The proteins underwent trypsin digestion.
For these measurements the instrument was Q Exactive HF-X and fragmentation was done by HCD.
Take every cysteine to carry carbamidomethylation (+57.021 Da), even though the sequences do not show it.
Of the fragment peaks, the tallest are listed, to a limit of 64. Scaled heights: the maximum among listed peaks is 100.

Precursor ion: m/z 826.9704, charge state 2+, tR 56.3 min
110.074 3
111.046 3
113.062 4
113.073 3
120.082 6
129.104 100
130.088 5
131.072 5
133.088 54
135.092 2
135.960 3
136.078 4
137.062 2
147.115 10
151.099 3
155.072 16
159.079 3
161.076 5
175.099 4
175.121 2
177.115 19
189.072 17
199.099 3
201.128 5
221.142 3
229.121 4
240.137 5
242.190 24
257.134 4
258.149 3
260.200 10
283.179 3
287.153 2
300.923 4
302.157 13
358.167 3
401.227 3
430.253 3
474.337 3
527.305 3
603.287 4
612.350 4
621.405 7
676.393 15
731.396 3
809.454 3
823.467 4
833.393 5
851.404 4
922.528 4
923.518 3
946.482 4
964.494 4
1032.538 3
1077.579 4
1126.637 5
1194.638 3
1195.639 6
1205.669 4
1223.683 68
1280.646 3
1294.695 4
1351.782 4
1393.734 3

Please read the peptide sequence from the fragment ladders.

Precursor m/z = 826.9704, charge = 2+, neutral mass = 1651.926 Da.

y ions in order from the C-terminus, measured from water plus a proton (19.018):
y1 147.115: +128.097 = K
y2 260.200: +113.085 = L/I
y4 474.337: +214.137 = a mass that would fit L/I + T
y5 621.405: +147.068 = F
y7 823.467: +202.062 = a mass that would fit A + M, or D + S
y8 922.528: +99.061 = V
y10 1126.637: +204.109 = a mass that would fit F + G
y11 1223.683: +97.046 = P
y12 1351.782: +128.099 = K
Gap from the last y ion to MH+: 301.15 = unidentified residues

b series, N-terminal residue first, counted from a proton (1.007):
b2 189.072: +188.065 = a mass that would fit G + M, or S + T
b3 302.157: +113.085 = L/I
b4 430.253: +128.096 = K
b5 527.305: +97.052 = P
b7 731.396: +204.091 = a mass that would fit F + G
b? 1032.538: +301.142 = unidentified residues
b? 1280.646: +248.108 = a mass that would fit F + T
b? 1393.734: +113.088 = L/I
End of the b ladder to MH+ - H2O: 241.19 = a mass that would fit K + L/I

Between the cleavages of b 1280.646 and y 474.337, by the precursor mass: 101.04 = T

That gives [188.065]LKP[204.091]V[202.062]FTLLK; these steps do not settle the rest. Leu and Ile weigh the same, so both are written L.

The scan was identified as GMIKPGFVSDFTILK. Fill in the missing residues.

188.065 Da is GM, whose residues add up to 188.062.
204.091 Da is GF, whose residues add up to 204.090.
202.062 Da is SD, whose residues add up to 202.059.
Calculated mass 1651.901 Da; observed 1651.926 Da.

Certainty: 99%
Assignments: imm(F) 120.082 | y1-18 129.104 | y1-17 130.088 | y1 147.115 | a2 161.076 | b2 189.072 | y2-18 242.190 | y2 260.200 | internal KPG 283.179 | b3 302.157 | internal PGFV 401.227 | b4 430.253 | y4 474.337 | b5 527.305 | internal PGFVSD 603.287 | y11^2 612.350 | y5 621.405 | y12^2 676.393 | b7 731.396 | y7 823.467 | y8 922.528 | b10 1032.538 | y10 1126.637 | y11-18 1205.669 | y11 1223.683 | b12 1280.646 | y12 1351.782 | b13 1393.734